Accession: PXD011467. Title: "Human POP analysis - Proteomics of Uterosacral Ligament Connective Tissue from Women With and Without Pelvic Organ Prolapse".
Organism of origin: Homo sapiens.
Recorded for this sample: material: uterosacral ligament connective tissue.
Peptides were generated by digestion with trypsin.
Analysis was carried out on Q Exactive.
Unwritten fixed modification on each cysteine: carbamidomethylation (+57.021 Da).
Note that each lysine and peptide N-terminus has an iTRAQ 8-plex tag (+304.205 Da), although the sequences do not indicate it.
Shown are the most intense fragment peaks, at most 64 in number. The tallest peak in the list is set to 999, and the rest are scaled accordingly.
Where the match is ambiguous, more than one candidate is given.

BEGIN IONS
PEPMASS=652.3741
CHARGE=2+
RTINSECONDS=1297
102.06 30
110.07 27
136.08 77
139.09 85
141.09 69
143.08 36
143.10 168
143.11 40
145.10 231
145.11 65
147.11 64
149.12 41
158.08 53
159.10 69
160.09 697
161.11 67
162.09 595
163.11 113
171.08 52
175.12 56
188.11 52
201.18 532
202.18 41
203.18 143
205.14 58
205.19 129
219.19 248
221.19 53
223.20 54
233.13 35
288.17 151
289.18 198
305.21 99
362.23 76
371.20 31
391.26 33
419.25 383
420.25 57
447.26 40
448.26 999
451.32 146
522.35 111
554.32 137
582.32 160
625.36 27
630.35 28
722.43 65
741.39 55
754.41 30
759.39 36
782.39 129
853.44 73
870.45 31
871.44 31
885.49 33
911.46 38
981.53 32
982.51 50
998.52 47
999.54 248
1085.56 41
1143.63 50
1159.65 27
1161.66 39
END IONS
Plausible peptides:
  GGYAAEK (50%)
  GGYAEAK (30%)
These differ by one swap of neighbours.
Observed mass: 1302.734 Da
Marked peaks, assuming the first: {"102.06": "Imm-E", "136.08": "Imm-Y", "305.21": "cleaved tag", "362.23": "b1", "391.26": "a2", "419.25": "b2", "451.32": "y1", "554.32": "a3", "582.32": "b3", "722.43": "y4", "853.44": "b6", "885.49": "y5"}